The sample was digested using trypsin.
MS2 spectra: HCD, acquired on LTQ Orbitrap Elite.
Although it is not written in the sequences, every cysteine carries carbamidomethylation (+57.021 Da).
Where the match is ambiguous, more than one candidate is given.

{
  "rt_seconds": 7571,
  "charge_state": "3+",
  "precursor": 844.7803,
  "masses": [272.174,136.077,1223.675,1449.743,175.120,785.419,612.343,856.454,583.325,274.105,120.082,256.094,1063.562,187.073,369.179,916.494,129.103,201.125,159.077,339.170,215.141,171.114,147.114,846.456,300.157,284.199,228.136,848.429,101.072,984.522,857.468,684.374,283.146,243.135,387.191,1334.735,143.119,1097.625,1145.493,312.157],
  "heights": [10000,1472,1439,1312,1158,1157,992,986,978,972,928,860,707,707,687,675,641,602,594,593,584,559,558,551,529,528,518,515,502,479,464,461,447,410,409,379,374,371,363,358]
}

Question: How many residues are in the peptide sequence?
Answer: 23 residues in total.

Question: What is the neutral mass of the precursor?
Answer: Taking the proton mass 1.00728 off the m/z and then multiplying by 3 gives 2531.319 Da.

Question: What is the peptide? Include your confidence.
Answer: DASLFGTRPIYLDVQATTPVDPR
Est. probability: 99%

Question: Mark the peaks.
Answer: 101.072 = imm(Q); 120.082 = imm(F); 136.077 = imm(Y); 159.077 = a2; 175.120 = y1; 187.073 = b2; 201.125 = SL internal; 228.136 = VQ internal; 256.094 = b3-H2O; 272.174 = y2; 274.105 = b3; 300.157 = TTP internal; 312.157 = PVD internal; 369.179 = b4-H2O; 387.191 = b4; 583.325 = y5; 684.374 = y6; 785.419 = y7; 848.429 = b8; 856.454 = y8; 984.522 = y9; 1334.735 = b12; 1449.743 = b13